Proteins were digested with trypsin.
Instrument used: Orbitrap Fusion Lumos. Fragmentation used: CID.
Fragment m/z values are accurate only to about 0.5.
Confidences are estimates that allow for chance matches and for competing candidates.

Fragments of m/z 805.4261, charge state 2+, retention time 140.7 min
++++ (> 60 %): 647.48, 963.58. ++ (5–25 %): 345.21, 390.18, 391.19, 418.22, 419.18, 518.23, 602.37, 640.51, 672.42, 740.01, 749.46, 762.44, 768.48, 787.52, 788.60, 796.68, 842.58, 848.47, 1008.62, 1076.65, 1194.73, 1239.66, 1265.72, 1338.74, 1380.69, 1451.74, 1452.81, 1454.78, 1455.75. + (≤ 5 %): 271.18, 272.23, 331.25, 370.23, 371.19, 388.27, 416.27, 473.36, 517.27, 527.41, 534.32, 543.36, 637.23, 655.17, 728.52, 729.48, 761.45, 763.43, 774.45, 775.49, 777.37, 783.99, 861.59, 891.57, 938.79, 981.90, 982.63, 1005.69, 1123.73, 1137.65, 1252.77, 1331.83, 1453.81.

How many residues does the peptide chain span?
12 residues in total.

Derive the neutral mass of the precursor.
That works out to 1608.838 Da: (m/z − 1.00728) × 2.

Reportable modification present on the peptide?
Modified: yes (a TMT 6/10/11-plex tag on the N-terminus).

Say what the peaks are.
ion	m/z
y2	272.23
b1	345.21
a2	388.27
b2	416.27
b3	473.36
y4-NH3	517.27
y4	534.32
b4	602.37
y5	647.48
b5	749.46
y6	762.44
y6 iso1	763.43
prec-H2O²⁺	796.68
b6	848.47
y7	861.59
b7	963.58
y8	1008.62
b8	1076.65
y9	1137.65
y10	1194.73
b9	1239.66
y11	1265.72
b10	1338.74

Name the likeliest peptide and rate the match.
{"(+229.16)-DAGEFVDLYVPR": 0.99}

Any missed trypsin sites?
Missed cleavages: none.

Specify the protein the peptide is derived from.
Small ribosomal subunit protein eS21 (RPS21, P63220), residues 4 to 15.

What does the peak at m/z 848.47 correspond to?
That's b6 at m/z 848.47, in other words the first 6 residues (DAGEFV), charge 1+.

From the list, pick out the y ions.
y2, y4, y5, y6, y7, y8, y9, y10 and y11.